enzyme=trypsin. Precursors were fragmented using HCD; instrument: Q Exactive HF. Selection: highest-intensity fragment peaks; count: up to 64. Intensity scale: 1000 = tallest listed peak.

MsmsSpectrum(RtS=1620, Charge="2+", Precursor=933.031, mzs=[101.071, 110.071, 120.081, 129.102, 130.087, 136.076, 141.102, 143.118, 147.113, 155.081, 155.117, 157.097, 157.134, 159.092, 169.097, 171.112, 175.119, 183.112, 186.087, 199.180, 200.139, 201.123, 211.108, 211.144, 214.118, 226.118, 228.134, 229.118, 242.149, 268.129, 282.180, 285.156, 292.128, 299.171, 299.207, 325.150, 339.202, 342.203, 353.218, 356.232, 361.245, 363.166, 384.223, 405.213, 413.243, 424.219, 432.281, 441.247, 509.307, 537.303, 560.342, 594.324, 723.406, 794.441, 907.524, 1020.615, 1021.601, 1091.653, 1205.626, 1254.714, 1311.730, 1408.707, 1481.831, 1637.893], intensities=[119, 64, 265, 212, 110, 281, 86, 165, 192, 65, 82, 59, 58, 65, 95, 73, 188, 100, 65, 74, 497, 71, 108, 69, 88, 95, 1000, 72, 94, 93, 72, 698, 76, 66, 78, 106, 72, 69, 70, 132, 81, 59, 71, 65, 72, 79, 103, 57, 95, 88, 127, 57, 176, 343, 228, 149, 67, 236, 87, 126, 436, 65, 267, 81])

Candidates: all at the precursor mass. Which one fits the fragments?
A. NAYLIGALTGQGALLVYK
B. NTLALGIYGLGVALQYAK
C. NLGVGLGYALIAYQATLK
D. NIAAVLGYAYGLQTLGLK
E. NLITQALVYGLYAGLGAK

The answer is NLGVGLGYALIAYQATLK, option C. Number of matched b and y ions: 2 for A, 1 for B, 16 for C, 4 for D and 3 for E.

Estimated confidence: 99%
Peaks accounted for: 228.134 (b2); 285.156 (b3); 200.139 (a2); 1311.730 (y12); 794.441 (y7); 136.076 (immonium Y); 1481.831 (y14); 1091.653 (y10); 907.524 (y8); 129.102 (y1-H2O); 147.113 (y1); 723.406 (y6); 143.118 (internal-LG-CO); 1020.615 (y9); 356.232 (a4); 560.342 (y5); 1254.714 (y11); 101.071 (immonium Q); 130.087 (y1-NH3); 211.108 (b2-NH3); 432.281 (y4); 268.129 (b3-NH3); 214.118 (internal-GVG); 537.303 (b6-NH3); 361.245 (y3); 424.219 (b5-NH3); 292.128 (internal-YQ); 171.112 (internal-LG); 384.223 (b4); 405.213 (internal-LGYA); 363.166 (internal-AYQ); 157.097 (internal-GV); 441.247 (b5); 594.324 (b7-NH3)